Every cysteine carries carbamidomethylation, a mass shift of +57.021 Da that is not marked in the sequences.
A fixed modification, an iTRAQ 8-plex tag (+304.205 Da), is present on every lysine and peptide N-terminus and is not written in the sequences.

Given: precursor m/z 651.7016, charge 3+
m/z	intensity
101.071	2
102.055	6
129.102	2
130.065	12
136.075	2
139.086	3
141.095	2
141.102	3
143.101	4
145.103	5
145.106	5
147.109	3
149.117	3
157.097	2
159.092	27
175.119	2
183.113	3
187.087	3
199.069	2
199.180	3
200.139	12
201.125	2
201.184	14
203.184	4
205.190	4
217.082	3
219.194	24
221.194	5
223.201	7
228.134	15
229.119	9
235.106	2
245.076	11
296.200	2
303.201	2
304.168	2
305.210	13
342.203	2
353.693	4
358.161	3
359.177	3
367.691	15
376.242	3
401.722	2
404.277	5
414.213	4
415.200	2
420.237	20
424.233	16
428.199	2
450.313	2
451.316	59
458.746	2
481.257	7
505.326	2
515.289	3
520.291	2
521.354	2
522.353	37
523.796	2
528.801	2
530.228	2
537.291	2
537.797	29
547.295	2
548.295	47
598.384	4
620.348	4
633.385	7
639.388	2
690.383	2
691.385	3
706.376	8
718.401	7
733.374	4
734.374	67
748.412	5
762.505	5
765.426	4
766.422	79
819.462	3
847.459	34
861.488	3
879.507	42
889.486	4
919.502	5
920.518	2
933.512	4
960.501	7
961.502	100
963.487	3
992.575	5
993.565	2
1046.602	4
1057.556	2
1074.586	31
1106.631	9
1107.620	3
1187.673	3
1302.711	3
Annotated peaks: {"451.316": "y1", "522.353": "y2", "766.422": "y4", "879.507": "y5", "1106.631": "y7", "420.237": "b1", "548.295": "b2", "734.374": "b3", "847.459": "b4", "961.502": "b5", "1074.586": "b6", "1187.673": "b7", "505.326": "y2-17", "633.385": "y3-18", "748.412": "y4-18", "861.488": "y5-18", "1057.556": "b6-17", "706.376": "a3", "819.462": "a4", "933.512": "a5", "200.139": "int(LN-28)", "217.082": "int(DE-28)", "228.134": "int(LN)", "229.119": "int(ID)", "245.076": "int(DE)", "342.203": "int(IID)", "358.161": "int(IDE)", "414.213": "int(WLN)", "101.071": "imm. Q", "102.055": "imm. E", "159.092": "imm. W", "305.210": "whole tag"}
Interpretation: DQWLNIIDEAK
Confidence in the match: 99%
Modifications: only the fixed ones
Elemental formula: C74[13C]14H141N21[15N]2O26
Explained intensity: 68%
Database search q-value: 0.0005
From protein: Calcineurin-like phosphoesterase domain-containing protein (PTTT1_LOCUS41649, A0A8J9SC46)
Position in protein: 63-73
Order not shown by the fragments: D8-E9

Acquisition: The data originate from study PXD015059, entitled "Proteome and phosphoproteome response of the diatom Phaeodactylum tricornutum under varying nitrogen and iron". Species of origin: Phaeodactylum tricornutum. Recorded for this sample: material: cells. The protein sample was treated with trypsin for digestion. The instrument was LTQ Orbitrap Velos.